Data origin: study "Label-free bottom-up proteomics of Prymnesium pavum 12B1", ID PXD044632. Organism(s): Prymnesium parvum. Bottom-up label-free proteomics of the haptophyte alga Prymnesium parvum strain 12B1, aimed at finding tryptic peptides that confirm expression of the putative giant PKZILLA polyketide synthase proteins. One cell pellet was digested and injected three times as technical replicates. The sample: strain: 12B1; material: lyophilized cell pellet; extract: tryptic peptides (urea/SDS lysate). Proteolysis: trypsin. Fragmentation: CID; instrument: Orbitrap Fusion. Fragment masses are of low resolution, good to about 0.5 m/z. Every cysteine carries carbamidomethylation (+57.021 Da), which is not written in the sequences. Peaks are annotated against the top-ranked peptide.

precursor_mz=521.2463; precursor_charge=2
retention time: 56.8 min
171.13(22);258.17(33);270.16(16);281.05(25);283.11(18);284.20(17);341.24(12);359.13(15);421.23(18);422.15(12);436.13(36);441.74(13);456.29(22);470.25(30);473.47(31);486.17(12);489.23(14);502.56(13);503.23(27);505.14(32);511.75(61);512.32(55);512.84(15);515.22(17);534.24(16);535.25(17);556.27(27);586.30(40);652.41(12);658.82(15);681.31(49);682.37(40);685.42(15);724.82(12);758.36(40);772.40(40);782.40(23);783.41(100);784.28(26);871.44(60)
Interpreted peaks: 511.75 [precursor-H2O^2+], 871.44 [y7], 758.36 [y6], 436.13 [y7^2+], 556.27 [y4], 171.13 [b2], 284.20 [b3], 486.17 [b5]
Top hit: VAISDMDYK (90%)
Calculated monoisotopic mass: 1040.4848 Da | Bond coverage: 3 of 8 | Protein's organism: Prymnesium parvum | Observed mass: 1040.478 Da | Residues the ladder does not order: V1-A2, S4-D5, M6-K9